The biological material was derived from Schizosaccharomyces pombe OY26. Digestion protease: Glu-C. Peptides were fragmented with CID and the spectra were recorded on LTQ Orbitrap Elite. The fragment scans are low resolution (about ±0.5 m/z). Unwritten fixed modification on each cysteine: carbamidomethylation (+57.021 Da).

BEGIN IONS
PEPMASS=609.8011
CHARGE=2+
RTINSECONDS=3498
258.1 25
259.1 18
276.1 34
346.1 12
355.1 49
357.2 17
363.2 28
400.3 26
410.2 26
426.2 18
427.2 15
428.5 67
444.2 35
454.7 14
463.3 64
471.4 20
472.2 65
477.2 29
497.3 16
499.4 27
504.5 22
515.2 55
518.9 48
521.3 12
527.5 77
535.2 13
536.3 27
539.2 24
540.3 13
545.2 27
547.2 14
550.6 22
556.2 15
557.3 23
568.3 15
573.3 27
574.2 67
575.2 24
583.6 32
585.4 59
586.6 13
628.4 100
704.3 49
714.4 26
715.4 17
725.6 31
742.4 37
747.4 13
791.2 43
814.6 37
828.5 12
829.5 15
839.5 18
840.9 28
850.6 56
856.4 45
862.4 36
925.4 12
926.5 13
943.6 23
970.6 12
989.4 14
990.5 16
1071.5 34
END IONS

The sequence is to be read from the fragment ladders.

The neutral mass of the precursor (m/z 609.8011, 2+) is 1217.588 Da.

y series | from C-terminus | start H2O + H+ (19.018):
y2 276.1: +257.1 = possibly A + W, or C(+57.02) + P, or E + K/Q, or R + T
y3 363.2: +87.1 = S
y4 477.2: +114.0 = N
y6 704.3: +227.1 = possibly A + R, or K/Q + V, or L/I + N
y7 791.2: +86.9 = S
y8 862.4: +71.2 = A
y9 990.5: +128.1 = K/Q
The last y ion falls 228.1 short of MH+, which corresponds to possibly D + L/I, or E + V, or M + P, or N + N

The b series is read from the N-terminus and starts from a proton (1.007):
b? 357.2: +356.2 = a gap, not read here
b? 515.2: +158.0 = possibly A + S, or G + T
b? 628.4: +113.2 = L/I
b? 742.4: +114.0 = N
b? 856.4: +114.0 = N
b? 943.6: +87.2 = S
b? 1071.5: +127.9 = K/Q
What is left from the last b ion to MH+ less water: 129.1 = E

Combined: {228.1}(K/Q)ASLNNS(K/Q)E. These steps give only the mass of each gap. L is written for L/I.

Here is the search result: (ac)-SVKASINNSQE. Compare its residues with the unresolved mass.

228.1: (ac)-SV, 228.111 by calculation
Whole peptide: calculated 1217.589 Da, measured 1217.588.

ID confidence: 99%
Assigned peaks: 276.1 y2, 363.2 y3, 477.2 y4, 704.3 y6, 791.2 y7, 862.4 y8, 990.5 y9, 357.2 b3, 515.2 b5, 628.4 b6, 742.4 b7, 856.4 b8, 943.6 b9, 1071.5 b10, 346.1 y3-NH3, 410.2 b4-H2O, 497.3 b5-H2O, 839.5 b8-NH3, 925.4 b9-H2O, 926.5 b9-NH3, 400.3 a4, 714.4 a7, 828.5 a8, 536.3 b10++ or y10-H2O++